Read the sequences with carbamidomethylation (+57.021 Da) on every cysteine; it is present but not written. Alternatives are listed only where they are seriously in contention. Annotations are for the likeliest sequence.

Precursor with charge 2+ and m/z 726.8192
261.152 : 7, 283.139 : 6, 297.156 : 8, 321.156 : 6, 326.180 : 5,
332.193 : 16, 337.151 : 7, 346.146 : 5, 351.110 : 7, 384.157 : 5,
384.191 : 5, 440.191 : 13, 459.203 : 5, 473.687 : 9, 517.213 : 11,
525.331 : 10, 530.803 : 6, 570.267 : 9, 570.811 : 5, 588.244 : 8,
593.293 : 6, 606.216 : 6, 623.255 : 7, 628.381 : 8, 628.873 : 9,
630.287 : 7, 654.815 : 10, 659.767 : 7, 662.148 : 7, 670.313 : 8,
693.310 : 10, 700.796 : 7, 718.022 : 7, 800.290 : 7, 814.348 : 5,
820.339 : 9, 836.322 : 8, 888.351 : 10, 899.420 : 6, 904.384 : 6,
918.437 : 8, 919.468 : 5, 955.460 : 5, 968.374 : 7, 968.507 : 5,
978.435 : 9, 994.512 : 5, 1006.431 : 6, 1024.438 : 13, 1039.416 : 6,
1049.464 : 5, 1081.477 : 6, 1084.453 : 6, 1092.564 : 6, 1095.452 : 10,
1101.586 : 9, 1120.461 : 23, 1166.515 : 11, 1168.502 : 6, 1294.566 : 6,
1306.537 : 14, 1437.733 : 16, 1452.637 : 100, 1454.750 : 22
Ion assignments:
m/z 261.152: y2
m/z 332.193: y3
m/z 820.339: y7
m/z 1024.438: y9
m/z 1095.452: y10
m/z 1166.515: y11
m/z 1294.566: y12
m/z 1306.537: b13
m/z 1006.431: y9-H2O
m/z 1452.637: parent
Peptide matches:
  TGQAAGFSYTDANK and a sodium ion in place of a proton (+21.982 Da), position not fixed by the fragments | probable, 90%
Protein: Cytochrome c, somatic (Cycs, P62897) | Position in protein: 41-54 | Neutral mass: 1451.624 Da

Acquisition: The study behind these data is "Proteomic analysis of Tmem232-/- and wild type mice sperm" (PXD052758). Material from Mus musculus was analysed. Sample conditions: material: sperm from caudal epididymis; time: 8 weeks old; multiplexed genotypes: Tmem232 knockout and wild type. The proteins had been digested by trypsin. Acquisition was done on timsTOF Pro. Where isotope peaks gave a fragment's charge, it was converted to its singly charged m/z.